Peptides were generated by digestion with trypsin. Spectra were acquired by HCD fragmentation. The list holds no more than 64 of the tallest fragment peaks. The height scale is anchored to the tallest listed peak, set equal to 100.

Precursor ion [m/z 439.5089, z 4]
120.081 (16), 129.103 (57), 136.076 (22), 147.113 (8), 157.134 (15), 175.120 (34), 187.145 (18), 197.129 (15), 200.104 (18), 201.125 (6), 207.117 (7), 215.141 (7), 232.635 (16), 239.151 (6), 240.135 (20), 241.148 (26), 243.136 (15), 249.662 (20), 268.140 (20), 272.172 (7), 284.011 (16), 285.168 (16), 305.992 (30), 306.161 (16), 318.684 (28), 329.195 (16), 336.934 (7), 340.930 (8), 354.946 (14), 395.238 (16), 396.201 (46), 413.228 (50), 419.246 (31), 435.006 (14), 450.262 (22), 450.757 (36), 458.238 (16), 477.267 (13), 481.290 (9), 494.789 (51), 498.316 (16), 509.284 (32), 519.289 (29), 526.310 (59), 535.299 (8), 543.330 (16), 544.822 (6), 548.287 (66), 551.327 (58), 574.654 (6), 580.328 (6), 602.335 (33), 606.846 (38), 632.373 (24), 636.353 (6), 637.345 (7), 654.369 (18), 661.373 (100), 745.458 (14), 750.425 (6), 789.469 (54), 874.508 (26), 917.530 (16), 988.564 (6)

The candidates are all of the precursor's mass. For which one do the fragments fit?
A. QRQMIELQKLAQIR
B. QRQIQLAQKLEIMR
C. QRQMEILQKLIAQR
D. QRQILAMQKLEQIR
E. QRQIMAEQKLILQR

It is B, QRQIQLAQKLEIMR. b and y ions that find a matching peak: 4 for A, 16 for B, 4 for C, 5 for D and 5 for E.

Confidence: 99%
Peak labels: 661.373 is y5, 548.287 is y4, 526.310 is b4, 551.327 is y9^2+, 789.469 is y6, 494.789 is y8^2+, 413.228 is b3, 396.201 is b3-NH3, 606.846 is y10-NH3^2+, 450.757 is y7-NH3^2+, 175.120 is y1, 509.284 is b4-NH3, 419.246 is y3, 318.684 is b5-H2O^2+, 450.262 is y7-H2O^2+, 268.140 is b2-NH3, 654.369 is b5, 200.104 is int AQ, 395.238 is y6^2+, 498.316 is a4, 285.168 is b2, 917.530 is y7, 306.161 is y2, 243.136 is int LE, 435.006 is parent-H2O^4+, 207.117 is b3^2+, 215.141 is int LE-CO, 637.345 is b5-NH3, 636.353 is b5-H2O, 750.425 is b6-NH3, 988.564 is y8